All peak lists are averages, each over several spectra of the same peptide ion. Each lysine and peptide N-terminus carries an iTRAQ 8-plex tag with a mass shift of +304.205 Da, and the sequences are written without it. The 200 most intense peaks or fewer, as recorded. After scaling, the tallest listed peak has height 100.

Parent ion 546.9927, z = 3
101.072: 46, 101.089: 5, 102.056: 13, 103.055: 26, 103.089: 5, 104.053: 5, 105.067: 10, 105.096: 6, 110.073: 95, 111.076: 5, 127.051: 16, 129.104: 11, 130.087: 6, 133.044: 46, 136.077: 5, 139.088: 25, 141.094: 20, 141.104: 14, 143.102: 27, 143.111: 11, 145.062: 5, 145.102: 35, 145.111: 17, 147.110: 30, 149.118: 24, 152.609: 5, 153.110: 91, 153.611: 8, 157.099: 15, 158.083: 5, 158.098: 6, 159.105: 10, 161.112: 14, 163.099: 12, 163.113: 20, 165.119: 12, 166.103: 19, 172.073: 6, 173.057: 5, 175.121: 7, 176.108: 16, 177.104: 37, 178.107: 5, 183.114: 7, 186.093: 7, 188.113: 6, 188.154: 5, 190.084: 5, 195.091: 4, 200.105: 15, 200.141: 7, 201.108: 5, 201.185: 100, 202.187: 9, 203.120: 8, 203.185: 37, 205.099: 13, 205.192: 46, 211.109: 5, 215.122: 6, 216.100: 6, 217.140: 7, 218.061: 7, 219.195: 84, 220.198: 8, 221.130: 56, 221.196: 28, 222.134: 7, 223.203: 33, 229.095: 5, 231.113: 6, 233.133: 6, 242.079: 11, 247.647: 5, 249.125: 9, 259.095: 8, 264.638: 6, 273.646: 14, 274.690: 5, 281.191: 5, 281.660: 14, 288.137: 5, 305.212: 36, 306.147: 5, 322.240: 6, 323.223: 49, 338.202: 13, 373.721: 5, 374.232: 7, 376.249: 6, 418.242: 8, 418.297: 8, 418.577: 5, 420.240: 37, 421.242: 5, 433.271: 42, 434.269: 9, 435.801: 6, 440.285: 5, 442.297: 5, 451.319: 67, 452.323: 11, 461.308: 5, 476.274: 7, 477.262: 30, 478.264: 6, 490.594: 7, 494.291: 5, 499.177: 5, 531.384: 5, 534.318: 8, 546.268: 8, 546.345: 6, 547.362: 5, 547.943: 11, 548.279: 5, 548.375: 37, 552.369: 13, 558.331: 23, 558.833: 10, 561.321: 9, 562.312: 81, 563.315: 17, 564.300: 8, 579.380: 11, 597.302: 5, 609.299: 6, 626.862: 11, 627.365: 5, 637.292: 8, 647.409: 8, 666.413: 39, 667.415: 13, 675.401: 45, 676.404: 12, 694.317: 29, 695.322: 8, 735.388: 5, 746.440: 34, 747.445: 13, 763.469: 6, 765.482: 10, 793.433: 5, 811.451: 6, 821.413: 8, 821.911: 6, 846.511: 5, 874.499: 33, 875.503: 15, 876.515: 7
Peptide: QELAQVSQK
ID confidence: near certain, 99%
Molecular formula: C57[13C]14H123N19[15N]2O22; Bond coverage: 8 of 8; Protein match: Chaperone protein DnaK (dnaK, P0A6Y8); Order not fixed by the main ion series: none
Fragment matches: 101.072 imm. Q, 102.056 imm. E, 305.212 cleaved tag, 433.271 b1, 434.269 b1 13C, 451.319 y1, 452.323 y1 13C, 534.318 a2, 562.312 b2, 563.315 b2 13C, 579.380 y2, 647.409 a3, 666.413 y3, 667.415 y3 13C, 675.401 b3, 676.404 b3 13C, 746.440 b4, 747.445 b4 13C, 765.482 y4, 846.511 a5, 874.499 b5, 875.503 b5 13C, 876.515 b5 13C2

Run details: Species of origin: Escherichia coli. Fragmentation | HCD.